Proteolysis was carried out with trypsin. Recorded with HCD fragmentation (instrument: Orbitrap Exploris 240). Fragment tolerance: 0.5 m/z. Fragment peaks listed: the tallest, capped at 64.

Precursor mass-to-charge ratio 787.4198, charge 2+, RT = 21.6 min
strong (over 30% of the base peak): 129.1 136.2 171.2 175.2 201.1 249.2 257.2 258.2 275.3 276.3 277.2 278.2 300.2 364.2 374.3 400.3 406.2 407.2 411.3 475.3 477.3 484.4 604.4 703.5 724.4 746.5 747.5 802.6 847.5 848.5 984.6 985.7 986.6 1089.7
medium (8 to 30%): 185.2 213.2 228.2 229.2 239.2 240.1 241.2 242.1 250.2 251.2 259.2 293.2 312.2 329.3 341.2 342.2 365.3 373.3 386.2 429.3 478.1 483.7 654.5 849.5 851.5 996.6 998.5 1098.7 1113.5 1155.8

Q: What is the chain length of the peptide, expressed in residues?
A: It contains 14 residues.

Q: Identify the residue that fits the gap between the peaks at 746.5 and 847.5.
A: With a residue mass of 101.0, threonine (T) matches the gap of 101.0.

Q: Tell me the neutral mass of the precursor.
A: 1572.825 Da = 2 × (m/z − 1.00728).

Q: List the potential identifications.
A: IYEAIHTGSVINTR (confidence 0.99)

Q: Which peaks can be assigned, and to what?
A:
mz,ion
136.2,imm(Y)
175.2,y(1)
249.2,a(2)
276.3,y(2)
277.2,b(2)
373.3,y(3)-NH3
406.2,b(3)
477.3,b(4)
746.5,y(7)
847.5,y(8)
984.6,y(9)

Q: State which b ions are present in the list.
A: b2, b3 and b4.

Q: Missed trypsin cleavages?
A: It has none.

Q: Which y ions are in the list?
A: y1, y2, y7, y8 and y9.